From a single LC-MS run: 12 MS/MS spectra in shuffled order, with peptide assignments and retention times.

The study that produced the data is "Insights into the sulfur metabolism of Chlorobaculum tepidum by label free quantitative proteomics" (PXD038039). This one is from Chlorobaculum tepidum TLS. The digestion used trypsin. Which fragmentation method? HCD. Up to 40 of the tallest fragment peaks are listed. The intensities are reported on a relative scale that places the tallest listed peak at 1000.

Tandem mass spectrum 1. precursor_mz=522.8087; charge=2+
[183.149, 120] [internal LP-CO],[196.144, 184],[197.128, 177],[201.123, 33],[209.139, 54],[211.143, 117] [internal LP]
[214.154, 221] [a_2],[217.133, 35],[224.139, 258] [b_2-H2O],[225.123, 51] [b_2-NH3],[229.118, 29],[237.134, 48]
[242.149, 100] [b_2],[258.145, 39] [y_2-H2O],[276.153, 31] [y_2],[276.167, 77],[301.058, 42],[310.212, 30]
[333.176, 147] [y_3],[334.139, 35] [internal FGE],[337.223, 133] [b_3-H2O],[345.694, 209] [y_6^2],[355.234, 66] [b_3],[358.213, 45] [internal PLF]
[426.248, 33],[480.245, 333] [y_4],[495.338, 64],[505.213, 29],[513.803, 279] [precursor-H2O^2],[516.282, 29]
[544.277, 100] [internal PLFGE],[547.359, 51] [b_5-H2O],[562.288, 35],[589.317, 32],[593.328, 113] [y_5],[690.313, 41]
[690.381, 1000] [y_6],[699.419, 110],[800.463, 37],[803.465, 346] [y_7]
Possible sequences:
- QLLPLFGEK (99%)
tR = 138.7 min

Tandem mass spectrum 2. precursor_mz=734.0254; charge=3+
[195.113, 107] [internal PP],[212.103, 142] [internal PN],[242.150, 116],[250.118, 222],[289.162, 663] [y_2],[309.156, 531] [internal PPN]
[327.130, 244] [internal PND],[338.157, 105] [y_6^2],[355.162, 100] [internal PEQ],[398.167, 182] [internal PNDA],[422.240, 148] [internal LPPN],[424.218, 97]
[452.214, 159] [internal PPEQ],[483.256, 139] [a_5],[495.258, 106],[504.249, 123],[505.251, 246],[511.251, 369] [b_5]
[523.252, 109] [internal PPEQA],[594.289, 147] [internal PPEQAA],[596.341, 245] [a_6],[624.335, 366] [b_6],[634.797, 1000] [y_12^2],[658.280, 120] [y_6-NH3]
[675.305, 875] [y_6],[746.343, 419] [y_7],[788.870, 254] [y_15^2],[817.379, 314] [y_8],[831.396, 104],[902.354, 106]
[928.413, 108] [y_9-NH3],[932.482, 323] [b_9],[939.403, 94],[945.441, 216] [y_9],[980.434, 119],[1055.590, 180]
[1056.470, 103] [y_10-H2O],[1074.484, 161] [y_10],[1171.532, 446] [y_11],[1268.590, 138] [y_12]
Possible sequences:
- LPNDALPPNPPEQAAPSSDNR (99%)
tR = 86.4 min

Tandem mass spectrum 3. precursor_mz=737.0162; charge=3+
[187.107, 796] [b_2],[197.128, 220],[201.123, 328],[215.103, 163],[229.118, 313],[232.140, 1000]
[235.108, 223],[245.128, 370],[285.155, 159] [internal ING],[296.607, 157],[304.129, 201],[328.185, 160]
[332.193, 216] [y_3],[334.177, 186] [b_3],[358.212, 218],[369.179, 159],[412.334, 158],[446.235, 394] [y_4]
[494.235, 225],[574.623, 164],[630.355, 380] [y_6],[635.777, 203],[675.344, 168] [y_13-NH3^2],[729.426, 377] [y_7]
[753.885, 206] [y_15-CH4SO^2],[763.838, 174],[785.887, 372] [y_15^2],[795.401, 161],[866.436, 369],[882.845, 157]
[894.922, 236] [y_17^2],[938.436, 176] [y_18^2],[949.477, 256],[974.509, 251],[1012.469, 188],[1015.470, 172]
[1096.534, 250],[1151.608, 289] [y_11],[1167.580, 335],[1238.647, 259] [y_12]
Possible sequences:
- SVFSSMGM[Oxidation]QSGDHLVAINGQK (95%)
tR = 110.9 min

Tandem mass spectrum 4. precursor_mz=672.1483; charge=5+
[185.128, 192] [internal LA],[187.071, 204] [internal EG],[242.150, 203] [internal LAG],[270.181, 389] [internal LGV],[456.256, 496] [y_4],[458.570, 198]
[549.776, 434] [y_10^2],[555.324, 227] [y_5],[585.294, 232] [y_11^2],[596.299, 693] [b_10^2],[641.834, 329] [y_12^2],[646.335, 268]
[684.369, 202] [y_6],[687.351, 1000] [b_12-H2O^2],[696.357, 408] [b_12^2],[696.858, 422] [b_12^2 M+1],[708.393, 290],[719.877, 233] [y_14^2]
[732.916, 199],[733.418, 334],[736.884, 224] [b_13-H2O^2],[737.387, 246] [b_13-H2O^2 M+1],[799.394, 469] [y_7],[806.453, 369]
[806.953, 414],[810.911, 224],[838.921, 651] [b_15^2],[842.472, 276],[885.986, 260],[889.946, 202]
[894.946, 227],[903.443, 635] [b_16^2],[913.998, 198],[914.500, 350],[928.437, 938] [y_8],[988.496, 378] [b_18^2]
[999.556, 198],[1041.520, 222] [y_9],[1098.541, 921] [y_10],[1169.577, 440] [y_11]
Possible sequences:
- KVVEFAHQHDVTVEGELGVLAGIEDEVHATK (99%)
tR = 168.3 min

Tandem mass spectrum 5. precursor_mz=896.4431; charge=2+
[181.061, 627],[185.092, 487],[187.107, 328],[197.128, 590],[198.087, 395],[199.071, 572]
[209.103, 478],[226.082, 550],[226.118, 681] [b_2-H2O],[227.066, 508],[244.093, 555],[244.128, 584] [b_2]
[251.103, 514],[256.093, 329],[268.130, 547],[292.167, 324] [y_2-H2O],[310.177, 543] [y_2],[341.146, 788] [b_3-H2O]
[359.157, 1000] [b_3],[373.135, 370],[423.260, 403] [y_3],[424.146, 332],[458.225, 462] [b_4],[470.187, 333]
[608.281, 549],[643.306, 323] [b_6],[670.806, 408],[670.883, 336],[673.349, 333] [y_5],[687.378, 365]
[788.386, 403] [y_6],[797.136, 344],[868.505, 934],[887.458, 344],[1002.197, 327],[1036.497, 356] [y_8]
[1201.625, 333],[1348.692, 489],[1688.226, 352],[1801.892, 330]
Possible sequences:
- DKDVQGITFDSYLYK (99%)
tR = 119.0 min

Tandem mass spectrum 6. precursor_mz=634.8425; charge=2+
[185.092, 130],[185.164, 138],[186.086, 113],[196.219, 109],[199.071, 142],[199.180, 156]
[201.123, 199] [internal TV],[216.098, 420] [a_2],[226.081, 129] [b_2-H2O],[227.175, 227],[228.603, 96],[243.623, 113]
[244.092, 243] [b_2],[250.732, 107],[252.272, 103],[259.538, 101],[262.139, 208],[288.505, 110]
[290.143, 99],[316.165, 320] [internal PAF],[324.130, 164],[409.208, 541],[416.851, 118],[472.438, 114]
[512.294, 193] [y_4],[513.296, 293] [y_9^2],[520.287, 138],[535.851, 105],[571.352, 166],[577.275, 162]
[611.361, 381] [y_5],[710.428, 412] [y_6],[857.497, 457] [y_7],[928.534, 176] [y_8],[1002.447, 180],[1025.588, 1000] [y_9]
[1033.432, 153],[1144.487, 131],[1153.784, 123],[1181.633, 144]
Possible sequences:
- NEPAFVVHTVR (99%)
tR = 81.9 min

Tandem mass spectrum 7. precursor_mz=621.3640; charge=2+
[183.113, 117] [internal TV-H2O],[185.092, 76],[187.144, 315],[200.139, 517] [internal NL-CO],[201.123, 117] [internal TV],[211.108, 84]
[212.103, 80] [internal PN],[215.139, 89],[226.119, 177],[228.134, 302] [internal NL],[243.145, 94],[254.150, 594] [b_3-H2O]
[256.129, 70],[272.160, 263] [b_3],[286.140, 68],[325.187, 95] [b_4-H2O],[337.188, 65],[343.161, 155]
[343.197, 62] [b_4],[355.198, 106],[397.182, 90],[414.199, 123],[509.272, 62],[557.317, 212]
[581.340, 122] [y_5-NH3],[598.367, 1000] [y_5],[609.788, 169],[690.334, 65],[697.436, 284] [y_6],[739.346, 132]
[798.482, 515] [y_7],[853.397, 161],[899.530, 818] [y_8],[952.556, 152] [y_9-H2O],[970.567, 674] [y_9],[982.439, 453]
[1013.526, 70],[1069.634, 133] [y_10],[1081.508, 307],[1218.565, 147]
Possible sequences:
- ATVATTVPNLVR (99%)
tR = 99.8 min

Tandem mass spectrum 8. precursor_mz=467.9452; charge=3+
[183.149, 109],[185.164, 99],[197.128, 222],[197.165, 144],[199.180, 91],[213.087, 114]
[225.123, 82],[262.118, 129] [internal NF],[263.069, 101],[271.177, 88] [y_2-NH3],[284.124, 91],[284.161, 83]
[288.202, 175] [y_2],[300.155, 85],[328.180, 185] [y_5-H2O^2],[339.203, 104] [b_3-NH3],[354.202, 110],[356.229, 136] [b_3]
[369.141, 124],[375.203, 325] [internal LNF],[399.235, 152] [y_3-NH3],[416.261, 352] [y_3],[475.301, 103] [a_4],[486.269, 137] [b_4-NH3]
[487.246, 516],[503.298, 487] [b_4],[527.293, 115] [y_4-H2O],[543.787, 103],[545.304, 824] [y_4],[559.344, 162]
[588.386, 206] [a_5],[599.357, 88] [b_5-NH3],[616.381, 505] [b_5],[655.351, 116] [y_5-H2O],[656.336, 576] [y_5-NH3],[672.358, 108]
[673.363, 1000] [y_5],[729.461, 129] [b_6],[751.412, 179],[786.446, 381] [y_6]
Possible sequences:
- KLNFLLQEQLR (99%)
tR = 132.3 min

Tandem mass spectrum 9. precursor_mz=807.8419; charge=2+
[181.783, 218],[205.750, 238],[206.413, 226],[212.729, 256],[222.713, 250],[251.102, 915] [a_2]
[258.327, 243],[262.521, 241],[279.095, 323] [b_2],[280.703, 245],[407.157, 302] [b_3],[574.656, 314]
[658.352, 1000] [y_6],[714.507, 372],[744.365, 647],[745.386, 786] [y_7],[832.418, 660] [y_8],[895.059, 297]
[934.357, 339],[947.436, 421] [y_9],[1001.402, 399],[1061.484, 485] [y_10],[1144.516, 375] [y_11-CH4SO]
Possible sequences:
- DYQM[Oxidation]NDSSPEASVR (99%)
tR = 49.2 min

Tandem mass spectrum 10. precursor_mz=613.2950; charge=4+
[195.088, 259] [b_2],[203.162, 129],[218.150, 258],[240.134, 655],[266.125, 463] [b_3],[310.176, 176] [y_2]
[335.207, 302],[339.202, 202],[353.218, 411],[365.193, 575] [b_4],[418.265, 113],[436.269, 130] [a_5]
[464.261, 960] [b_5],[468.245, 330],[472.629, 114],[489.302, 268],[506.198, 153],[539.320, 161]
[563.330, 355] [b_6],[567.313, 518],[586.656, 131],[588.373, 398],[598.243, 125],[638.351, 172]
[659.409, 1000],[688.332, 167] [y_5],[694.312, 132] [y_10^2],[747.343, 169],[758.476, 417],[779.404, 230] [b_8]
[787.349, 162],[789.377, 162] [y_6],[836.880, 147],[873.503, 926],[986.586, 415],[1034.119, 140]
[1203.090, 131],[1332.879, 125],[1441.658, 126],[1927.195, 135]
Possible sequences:
- GHAVVVTDVGQHQM[Oxidation]WTSQYYK (99%)
tR = 98.5 min

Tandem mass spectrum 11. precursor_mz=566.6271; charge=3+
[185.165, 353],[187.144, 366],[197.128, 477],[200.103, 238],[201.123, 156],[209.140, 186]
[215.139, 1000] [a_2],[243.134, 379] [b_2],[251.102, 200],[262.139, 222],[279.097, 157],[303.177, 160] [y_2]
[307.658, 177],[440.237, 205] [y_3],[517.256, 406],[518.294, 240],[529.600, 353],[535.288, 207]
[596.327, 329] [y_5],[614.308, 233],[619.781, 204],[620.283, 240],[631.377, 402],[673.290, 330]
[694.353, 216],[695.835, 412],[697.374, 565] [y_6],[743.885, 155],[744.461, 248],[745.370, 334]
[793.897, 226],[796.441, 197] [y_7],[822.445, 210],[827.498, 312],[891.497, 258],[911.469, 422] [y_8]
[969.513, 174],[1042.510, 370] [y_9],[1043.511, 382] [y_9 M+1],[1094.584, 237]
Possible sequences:
- ELAQTIMDVTGVHQR (99%)
tR = 123.9 min

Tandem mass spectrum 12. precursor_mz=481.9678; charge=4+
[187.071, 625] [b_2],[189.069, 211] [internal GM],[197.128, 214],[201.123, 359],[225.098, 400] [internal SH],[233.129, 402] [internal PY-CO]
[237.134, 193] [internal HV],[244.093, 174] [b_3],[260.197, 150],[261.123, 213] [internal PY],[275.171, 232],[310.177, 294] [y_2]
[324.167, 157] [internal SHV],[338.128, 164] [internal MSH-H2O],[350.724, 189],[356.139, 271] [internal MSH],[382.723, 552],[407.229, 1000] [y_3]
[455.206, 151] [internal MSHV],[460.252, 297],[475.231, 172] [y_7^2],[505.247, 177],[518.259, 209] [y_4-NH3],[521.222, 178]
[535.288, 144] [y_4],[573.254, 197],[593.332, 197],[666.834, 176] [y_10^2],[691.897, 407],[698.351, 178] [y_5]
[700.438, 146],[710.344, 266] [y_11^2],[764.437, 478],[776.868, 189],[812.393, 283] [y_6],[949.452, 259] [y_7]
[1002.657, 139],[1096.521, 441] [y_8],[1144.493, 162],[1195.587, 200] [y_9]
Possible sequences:
- GEGMMSHVFHNYQPYK (99%)
tR = 113.3 min